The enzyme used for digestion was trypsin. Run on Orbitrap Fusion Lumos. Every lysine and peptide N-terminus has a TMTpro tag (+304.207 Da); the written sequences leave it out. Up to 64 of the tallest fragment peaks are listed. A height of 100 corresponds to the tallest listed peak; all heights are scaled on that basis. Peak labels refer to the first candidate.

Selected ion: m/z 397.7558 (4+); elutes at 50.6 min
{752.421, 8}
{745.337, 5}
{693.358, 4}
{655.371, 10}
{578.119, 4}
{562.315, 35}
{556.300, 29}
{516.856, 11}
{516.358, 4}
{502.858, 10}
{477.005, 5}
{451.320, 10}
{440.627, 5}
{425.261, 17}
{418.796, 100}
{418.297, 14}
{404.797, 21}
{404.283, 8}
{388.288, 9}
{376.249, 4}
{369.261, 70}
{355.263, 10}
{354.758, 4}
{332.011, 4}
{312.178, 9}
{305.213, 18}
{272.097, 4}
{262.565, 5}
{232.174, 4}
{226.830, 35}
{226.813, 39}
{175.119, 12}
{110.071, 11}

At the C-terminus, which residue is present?
R (arginine).

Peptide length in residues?
8 residues in total.

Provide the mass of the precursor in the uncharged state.
The expression (m/z − 1.00728) × 4 evaluates to 1586.994 Da.

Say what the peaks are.
- 175.119: y1
- 312.178: y2
- 425.261: y3
- 556.300: y4
- 655.371: y5
- 752.421: y6
- 369.261: b1^2
- 418.796: b2^2
- 516.856: b4^2
- 110.071: immonium H
- 305.213: whole tag

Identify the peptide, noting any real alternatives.
  KVPVMIHR, probability 0.99

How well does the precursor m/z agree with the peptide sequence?
Calculated m/z 397.7558 implies an error of +0.1 ppm.